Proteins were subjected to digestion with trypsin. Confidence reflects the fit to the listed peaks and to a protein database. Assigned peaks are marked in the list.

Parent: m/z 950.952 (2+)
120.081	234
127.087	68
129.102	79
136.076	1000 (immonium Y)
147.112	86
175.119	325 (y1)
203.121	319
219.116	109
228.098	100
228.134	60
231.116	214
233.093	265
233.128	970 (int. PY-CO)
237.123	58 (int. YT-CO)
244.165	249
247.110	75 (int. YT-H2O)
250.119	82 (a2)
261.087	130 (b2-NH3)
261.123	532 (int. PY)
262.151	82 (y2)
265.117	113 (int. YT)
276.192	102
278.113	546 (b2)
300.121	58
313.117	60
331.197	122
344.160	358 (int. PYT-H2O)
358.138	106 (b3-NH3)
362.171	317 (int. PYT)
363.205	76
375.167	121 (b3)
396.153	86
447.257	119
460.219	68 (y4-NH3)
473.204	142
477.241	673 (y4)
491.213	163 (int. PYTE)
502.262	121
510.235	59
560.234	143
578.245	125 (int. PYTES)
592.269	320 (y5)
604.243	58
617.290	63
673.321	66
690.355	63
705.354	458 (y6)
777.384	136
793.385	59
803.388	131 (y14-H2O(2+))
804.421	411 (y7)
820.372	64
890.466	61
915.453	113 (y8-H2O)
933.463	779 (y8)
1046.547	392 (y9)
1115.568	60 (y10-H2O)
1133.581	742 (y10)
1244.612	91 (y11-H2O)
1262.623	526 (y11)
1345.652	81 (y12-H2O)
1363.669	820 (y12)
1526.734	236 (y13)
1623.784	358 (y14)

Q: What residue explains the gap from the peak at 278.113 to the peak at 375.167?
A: The separation is 97.054, consistent with proline (P) at residue mass 97.053.

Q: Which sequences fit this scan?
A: YNPYTESIEVLDNTSR
Chance of being right: 99%

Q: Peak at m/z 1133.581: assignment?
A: m/z 1133.581 represents y10, namely the last 10 residues (SIEVLDNTSR), charge 1+.